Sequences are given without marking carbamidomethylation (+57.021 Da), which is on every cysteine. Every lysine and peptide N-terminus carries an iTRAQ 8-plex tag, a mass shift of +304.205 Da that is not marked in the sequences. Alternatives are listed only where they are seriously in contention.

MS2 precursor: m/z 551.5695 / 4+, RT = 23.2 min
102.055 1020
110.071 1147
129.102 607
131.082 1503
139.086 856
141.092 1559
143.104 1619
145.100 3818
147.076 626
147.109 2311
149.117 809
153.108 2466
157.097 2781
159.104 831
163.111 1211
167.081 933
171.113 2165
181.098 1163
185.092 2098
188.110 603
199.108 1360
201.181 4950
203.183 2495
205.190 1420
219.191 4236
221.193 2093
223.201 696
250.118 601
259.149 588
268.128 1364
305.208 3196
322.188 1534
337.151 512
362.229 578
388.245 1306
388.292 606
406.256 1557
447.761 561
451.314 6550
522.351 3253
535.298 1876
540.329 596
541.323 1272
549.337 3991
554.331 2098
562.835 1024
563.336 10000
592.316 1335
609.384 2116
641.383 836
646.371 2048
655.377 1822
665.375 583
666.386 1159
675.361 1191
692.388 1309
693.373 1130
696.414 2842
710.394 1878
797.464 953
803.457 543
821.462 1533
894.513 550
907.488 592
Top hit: TEGTKPSPTSSAK 99%
Modifications: only the fixed ones | Chemical formula: C74[13C]21H163N24[15N]3O31 | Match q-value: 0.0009 | Order taken from the database: P6-S7
Peak labels:
102.055 1020 [Imm-E]
110.071 1147 [n/a]
129.102 607 [n/a]
131.082 1503 [n/a]
139.086 856 [n/a]
141.092 1559 [n/a]
143.104 1619 [n/a]
145.100 3818 [n/a]
147.076 626 [n/a]
147.109 2311 [n/a]
149.117 809 [n/a]
153.108 2466 [n/a]
157.097 2781 [n/a]
159.104 831 [n/a]
163.111 1211 [n/a]
167.081 933 [n/a]
171.113 2165 [n/a]
181.098 1163 [n/a]
185.092 2098 [n/a]
188.110 603 [n/a]
199.108 1360 [n/a]
201.181 4950 [n/a]
203.183 2495 [n/a]
205.190 1420 [n/a]
219.191 4236 [n/a]
221.193 2093 [n/a]
223.201 696 [n/a]
250.118 601 [n/a]
259.149 588 [n/a]
268.128 1364 [n/a]
305.208 3196 [whole tag]
322.188 1534 [n/a]
337.151 512 [n/a]
362.229 578 [n/a]
388.245 1306 [n/a]
388.292 606 [n/a]
406.256 1557 [b1]
447.761 561 [y6 2+]
451.314 6550 [y1]
522.351 3253 [y2]
535.298 1876 [b2]
540.329 596 [n/a]
541.323 1272 [n/a]
549.337 3991 [n/a]
554.331 2098 [b5-H2O 2+]
562.835 1024 [n/a]
563.336 10000 [b5 2+]
592.316 1335 [b3]
609.384 2116 [y3]
641.383 836 [n/a]
646.371 2048 [b7-H2O 2+]
655.377 1822 [b7 2+]
665.375 583 [a4]
666.386 1159 [n/a]
675.361 1191 [b4-H2O]
692.388 1309 [n/a]
693.373 1130 [b4]
696.414 2842 [y4]
710.394 1878 [n/a]
797.464 953 [y5]
803.457 543 [n/a]
821.462 1533 [n/a]
894.513 550 [y6]
907.488 592 [n/a]

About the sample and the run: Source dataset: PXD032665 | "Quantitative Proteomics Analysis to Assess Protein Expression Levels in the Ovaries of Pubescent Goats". The sample originates from Capra hircus. Recorded for this sample: strain: Anhui white goat; material: ovary; itraq mix: prepubertal and pubertal ovaries. enzyme=trypsin. Data acquired on Q Exactive HF.